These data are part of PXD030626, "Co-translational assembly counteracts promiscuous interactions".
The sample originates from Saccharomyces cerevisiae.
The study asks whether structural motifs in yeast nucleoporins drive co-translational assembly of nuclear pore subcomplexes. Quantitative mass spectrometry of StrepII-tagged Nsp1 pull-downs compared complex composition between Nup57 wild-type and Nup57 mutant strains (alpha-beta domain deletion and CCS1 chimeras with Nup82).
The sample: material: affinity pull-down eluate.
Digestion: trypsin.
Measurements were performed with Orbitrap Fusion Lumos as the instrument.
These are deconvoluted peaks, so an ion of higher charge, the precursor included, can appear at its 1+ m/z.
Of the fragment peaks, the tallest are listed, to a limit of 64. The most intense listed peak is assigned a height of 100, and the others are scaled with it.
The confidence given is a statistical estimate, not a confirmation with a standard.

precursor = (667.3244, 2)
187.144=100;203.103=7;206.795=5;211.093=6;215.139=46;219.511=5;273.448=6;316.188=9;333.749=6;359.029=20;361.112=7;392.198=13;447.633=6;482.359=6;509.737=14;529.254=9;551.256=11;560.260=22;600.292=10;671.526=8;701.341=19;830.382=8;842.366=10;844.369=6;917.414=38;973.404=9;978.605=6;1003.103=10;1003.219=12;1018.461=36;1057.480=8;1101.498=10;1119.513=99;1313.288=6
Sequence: TLTTSETAHNMK
Match probability: 99%
Not ruled out: none in contention
Mods: none
Theoretical neutral mass: 1332.6344 Da
Precursor mass error: -0.1 ppm
Intensity explained: 76%
Backbone bonds with an ion: 8 of 11
From protein: Elongation factor 2 (EFT1, P32324)
Cleavage: one end was not made by the enzyme
Stretches of unproven order: T1-L2, N10-K12
Assignments:
y3 392.198
y4 529.254
y5 600.292
y6 701.341
y7 830.382
y8 917.414
y9 1018.461
y9++ 509.737
y10 1119.513
y10++ 560.260
b2 215.139
b3 316.188
y10-H2O 1101.498
y10-H2O++ 551.256
a2 187.144
int(TT) 203.103